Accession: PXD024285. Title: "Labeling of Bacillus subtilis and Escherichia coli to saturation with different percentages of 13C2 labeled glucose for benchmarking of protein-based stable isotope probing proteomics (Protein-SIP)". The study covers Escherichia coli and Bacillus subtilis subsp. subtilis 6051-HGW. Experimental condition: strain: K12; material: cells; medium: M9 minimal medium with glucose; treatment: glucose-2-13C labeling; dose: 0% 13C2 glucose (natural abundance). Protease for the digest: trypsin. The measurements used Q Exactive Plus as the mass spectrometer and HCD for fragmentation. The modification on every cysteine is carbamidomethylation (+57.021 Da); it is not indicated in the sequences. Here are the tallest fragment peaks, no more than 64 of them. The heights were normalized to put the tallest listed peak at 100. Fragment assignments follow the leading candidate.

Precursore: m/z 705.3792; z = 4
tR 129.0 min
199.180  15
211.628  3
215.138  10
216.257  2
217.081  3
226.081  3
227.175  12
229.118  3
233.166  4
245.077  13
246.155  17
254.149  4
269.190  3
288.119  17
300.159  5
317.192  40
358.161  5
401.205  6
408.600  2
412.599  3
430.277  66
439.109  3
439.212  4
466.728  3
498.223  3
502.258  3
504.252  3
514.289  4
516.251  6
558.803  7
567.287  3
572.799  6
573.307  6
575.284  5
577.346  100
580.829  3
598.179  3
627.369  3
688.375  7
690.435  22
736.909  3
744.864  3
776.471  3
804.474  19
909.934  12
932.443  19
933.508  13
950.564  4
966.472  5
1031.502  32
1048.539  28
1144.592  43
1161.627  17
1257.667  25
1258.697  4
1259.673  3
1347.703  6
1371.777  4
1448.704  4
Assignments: 246.16: y2 +AR, 317.19: y3 +A, 430.28: y4 +L, 577.35: y5 +F, 690.44: y6 +L, 804.47: y7 +N, 933.51: y8 +E, 1048.54: y9 +D, 1161.63: y10 +L, 1347.70: y12 +GE, 504.25: b4, 575.28: b5 +A, 688.38: b6 +L, 932.44: b8 +ED, 466.73: b8^2, 1031.50: b9 +V, 516.25: b9^2, 1144.59: b10 +L, 572.80: b10^2, 1257.67: b11 +I, 199.18: internal LI-CO, 215.14: internal IT, 217.08: internal ED-CO, 227.18: internal LI, 229.12: internal LD, 245.08: internal ED, 288.12: internal TGE, 358.16: internal LED, 401.21: internal ITGE
Best match: LKDM[Oxidation]ALEDVLIITGELDENLFLAAR
Estimated probability: 0.99
Modifications: oxidation on M4
Monoisotopic mass: 2817.4834 Da
Error: +1.5 ppm
Bonds covered: 17 of 24
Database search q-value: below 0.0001
Protein match: Large ribosomal subunit protein uL4 (rplD, P60725)
Precursor neutral mass: 2817.488 Da